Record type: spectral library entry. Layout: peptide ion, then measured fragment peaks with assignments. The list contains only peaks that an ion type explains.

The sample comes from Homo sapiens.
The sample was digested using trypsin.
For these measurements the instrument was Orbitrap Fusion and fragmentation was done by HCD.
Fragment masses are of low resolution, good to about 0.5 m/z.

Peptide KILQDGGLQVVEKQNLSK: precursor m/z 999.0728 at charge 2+
```
129.14 459 (y1-H2O)
147.15 226 (y1)
216.18 307 (y2-H2O)
234.19 190 (y2)
242.13 253 (b2)
327.27 199 (a3)
355.26 307 (b3)
461.24 469 (y4)
483.25 225 (b4)
572.41 222 (y5-NH3)
589.34 297 (y5)
598.38 768 (b5)
684.43 536 (a7)
700.41 253 (y6-NH3 or y13++)
717.51 344 (y6)
846.53 268 (y7)
878.70 999 (y16++)
882.69 442 (b16++)
926.11 404 (b17++ or y17-H2O++)
935.56 492 (b9-H2O)
989.96 597 (precursor-H2O++)
1044.75 258 (y9)
1045.61 145 (y9 isotope)
1052.55 368 (b10)
1053.59 161 (b10 isotope)
1151.73 406 (b11)
1152.76 159 (b11 isotope)
1172.70 167 (y10)
1280.82 214 (b12)
1281.72 188 (b12 isotope)
1285.79 76 (y11)
1342.80 135 (y12)
1343.78 93 (y12 isotope)
1399.85 399 (y13)
1400.84 313 (y13 isotope)
1408.89 135 (b13)
1409.81 120 (b13 isotope)
1514.91 143 (y14)
1515.81 145 (y14 isotope)
1519.01 50 (b14-H2O)
1536.96 131 (b14)
1625.88 45 (y15-NH3)
1626.98 42 (y15-NH3 isotope)
1642.89 232 (y15)
1643.98 38 (y15 isotope)
```
Confidence in the match: high, 99%

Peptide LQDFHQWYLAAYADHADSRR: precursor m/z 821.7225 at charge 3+
```
136.10 144 (imm(Y))
175.09 345 (y1)
242.25 152 (b2)
357.24 197 (b3)
371.25 547 (y6++)
400.22 71 (y3-H2O)
418.31 133 (y3)
476.37 101 (a4)
504.31 65 (b4)
581.55 75 (y10++)
586.48 122 (y5-H2O)
641.30 105 (b5)
654.18 134 (y16+++)
703.30 177 (y17+++)
741.59 188 (y6 or y18+++)
755.02 183 (y13++)
816.02 999 (precursor-H2O+++)
847.65 478 (y14++)
912.16 520 (y15++)
980.66 384 (y16++)
1023.58 100 (b17++)
1054.33 274 (y17++)
1111.76 604 (y18++)
1232.83 37 (y11)
1373.75 30 (b11)
1536.65 19 (b12)
1722.76 34 (b14)
1723.70 37 (b14 isotope)
```
Confidence in the match: high, 99%

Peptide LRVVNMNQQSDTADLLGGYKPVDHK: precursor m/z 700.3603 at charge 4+
```
129.07 349 (y1-H2O)
147.10 257 (y1)
253.15 261 (b2-NH3)
266.24 214 (y2-H2O)
284.20 768 (y2)
369.34 200 (b3)
414.44 242 (b7++)
468.32 558 (b4)
582.42 906 (b5)
583.40 333 (b5 isotope)
595.42 392 (y5)
643.61 524 (b11++)
713.46 641 (b6)
714.40 279 (b6 isotope)
757.67 626 (y14++)
815.12 411 (y15++)
827.47 632 (b7)
828.51 359 (b7 isotope)
858.66 999 (y16++)
922.74 213 (y17++)
955.51 315 (b8)
956.55 213 (b8 isotope)
1000.49 547 (y9)
1001.53 253 (y9 isotope)
1113.63 190 (y10)
1114.63 99 (y10 isotope)
1226.80 64 (y11)
1285.66 107 (b11)
1341.75 60 (y12)
1342.82 38 (y12 isotope)
1343.62 40 (y24++)
1412.80 45 (y13)
1413.96 17 (y13 isotope)
```
Confidence in the match: high, 99%

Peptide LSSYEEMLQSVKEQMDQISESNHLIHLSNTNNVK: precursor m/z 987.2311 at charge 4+
```
129.17 298 (y1-H2O)
136.14 265 (imm(Y))
147.15 100 (y1)
173.12 443 (a2)
183.18 213 (b2-H2O)
201.10 432 (b2)
270.19 356 (b3-H2O)
360.30 93 (y3)
423.25 108 (a4)
562.44 124 (b5-H2O)
580.36 113 (b5)
691.34 119 (b6-H2O)
695.48 335 (y12++)
709.43 109 (b6)
776.45 256 (y7)
777.55 150 (y7 isotope)
840.44 193 (b7)
889.55 259 (y8)
893.94 392 (y23+++)
904.18 983 (y16++)
960.74 502 (y17++)
1026.59 435 (y9)
1036.58 761 (y27+++)
1139.68 351 (y10)
1147.89 284 (y20++)
1166.13 570 (y30+++)
1249.57 778 (y32+++ or b11-H2O)
1279.00 999 (b22++)
1340.31 203 (y23++)
1389.97 112 (y24++ or y12)
1433.47 127 (y25++)
1524.69 38 (b13)
1652.71 45 (b14)
1653.77 34 (b14 isotope)
1783.77 14 (b15)
```
Confidence in the match: high, 99%